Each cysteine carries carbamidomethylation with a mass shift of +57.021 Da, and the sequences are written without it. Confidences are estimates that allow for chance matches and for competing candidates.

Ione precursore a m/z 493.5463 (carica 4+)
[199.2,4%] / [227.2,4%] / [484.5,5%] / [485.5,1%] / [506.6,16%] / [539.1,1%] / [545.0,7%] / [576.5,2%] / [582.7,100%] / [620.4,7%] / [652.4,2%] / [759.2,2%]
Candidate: IILDPTLEPKPKPVSPAR, 0.90
Modified residues: none; Molecular formula: C91H155N23O25; Precursor error: -0.2 ppm; Intensity explained: 91%; Cleavages seen: 4 of 17; Neutral mass: 1970.156 Da
Peak labels:
506.6: y(14)^3
545.0: y(15)^3 +D
582.7: y(16)^3 +L
620.4: y(17)^3 +I
227.2: b(2) +II
199.2: a(2)

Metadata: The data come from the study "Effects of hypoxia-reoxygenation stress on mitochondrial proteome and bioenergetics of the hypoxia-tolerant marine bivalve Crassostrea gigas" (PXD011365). The analysed material came from Magallana gigas. Experimental condition: material: gill mitochondria; extract: phosphoprotein-enriched mitochondrial proteins. Proteins were proteolysed with trypsin. Fragment masses are of low resolution, good to about 0.5 m/z.